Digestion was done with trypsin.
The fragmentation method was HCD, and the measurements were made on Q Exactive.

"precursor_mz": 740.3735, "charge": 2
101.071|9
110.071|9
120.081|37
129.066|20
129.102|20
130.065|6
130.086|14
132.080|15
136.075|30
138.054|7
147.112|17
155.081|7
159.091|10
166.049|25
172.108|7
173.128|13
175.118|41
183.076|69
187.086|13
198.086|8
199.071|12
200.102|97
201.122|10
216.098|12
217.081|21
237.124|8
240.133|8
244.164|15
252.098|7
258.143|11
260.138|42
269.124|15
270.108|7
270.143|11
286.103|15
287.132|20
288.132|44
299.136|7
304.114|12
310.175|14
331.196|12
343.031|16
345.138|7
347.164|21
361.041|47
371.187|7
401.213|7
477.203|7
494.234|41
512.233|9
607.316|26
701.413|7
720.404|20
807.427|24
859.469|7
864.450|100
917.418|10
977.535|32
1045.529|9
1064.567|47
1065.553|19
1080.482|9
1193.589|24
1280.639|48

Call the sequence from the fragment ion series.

The precursor, m/z 740.3735 with charge state 2+, has neutral mass 1478.732 Da.

From a start of water plus a proton (19.018), the y ions read from the C-terminal end:
y1 175.118: +156.100 = R
y3 347.164: +172.046 = a gap that fits D + G (order open)
y4 494.234: +147.070 = F
y5 607.316: +113.082 = L/I
y6 720.404: +113.088 = L/I
y7 807.427: +87.023 = S
y8 864.450: +57.023 = G
y9 977.535: +113.085 = L/I
y10 1064.567: +87.032 = S
y12 1280.639: +216.072 = a gap that fits D + T, or E + S (order open)
MH+ - last y ion: 199.10 = a gap that fits A + Q (order open)

b series from the N-terminal end, starting value H+ (1.007):
b2 200.102: +199.095 = a gap that fits A + Q (order open)
b3 287.132: +87.030 = S

Joining the ladders at b 287.132 and y 1064.567: 129.05 = E

Together the steps give <gap 199.095>SESLGSLLF<gap 172.046>R, with each open stretch written as its mass. Read L as L or I.

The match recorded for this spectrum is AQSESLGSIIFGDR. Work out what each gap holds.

199.095 Da is AQ, whose residues add up to 199.096.
172.046 Da is GD, whose residues add up to 172.048.
Total: 1478.737 Da calculated, 1478.732 Da from the precursor.

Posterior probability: 0.99
Annotated peaks: {"Q immonium": 101.07, "F immonium": 120.08, "a2+": 172.11, "int(SL-CO)": 173.13, "y1+": 175.12, "b2-NH3+": 183.08, "int(QS-H2O)": 198.09, "int(SE-H2O)": 199.07, "b2+": 200.10, "int(SL)": 201.12, "int(QS)": 216.10, "int(SE)": 217.08, "int(SLG-H2O)": 240.13, "int(SLG)": 258.14, "b3-H2O+": 269.12, "b3-NH3+": 270.11, "int(SES-H2O)": 286.10, "b3+": 287.13, "int(SES)": 304.11, "int(QSE)": 345.14, "y3+": 347.16, "y4-NH3+": 477.20, "y4+": 494.23, "y5+": 607.32, "y6+": 720.40, "y7+": 807.43, "y8+": 864.45, "y9+": 977.54, "y10+": 1064.57, "y12+": 1280.64}